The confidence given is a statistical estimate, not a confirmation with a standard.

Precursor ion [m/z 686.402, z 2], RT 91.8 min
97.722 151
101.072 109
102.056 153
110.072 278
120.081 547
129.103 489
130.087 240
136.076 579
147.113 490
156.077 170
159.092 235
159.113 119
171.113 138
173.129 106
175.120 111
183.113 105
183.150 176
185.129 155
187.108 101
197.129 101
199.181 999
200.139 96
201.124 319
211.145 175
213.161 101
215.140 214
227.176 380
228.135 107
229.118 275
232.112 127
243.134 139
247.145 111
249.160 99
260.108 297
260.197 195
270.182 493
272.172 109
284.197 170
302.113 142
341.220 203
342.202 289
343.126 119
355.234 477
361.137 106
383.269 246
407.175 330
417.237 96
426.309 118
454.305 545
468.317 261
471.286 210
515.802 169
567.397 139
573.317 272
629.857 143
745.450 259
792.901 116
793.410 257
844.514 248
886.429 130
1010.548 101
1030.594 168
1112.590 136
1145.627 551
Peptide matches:
#1 IIDWVEKEVIK (99%)
Elemental formula: C65H106N14O18; Calculated monoisotopic mass: 1370.7810 Da; Matched intensity: 38%; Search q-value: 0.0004; From protein: ATP synthase subunit b (NEMVEDRAFT_v1g203782, A7RXX3); Residues: 207-217; Organism: Nematostella vectensis; Precursor neutral mass: 1370.789 Da; Residues whose order the peaks leave open: E6-V9
Annotation:
ion	m/z
immonium E	102.056
y1-H2O	129.103
y1-NH3	130.087
y1	147.113
immonium W	159.092
a2	199.181
b2	227.176
y2	260.197
b3	342.202
y4-NH3	471.286
y8++	515.802
y9++	573.317
y10++	629.857
y6	745.450
y7	844.514
y8	1030.594
b9	1112.590
y9	1145.627

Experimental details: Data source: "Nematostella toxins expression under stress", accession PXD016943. Sampled organism(s): Nematostella vectensis. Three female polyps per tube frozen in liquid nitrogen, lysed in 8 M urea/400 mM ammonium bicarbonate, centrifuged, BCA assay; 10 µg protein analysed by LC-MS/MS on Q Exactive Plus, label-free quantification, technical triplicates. Sample conditions: material: whole polyps (3 females pooled); strain: North Carolina population; treatment: control (20 °C, normal conditions). The protease used was trypsin. Acquired with HCD fragmentation.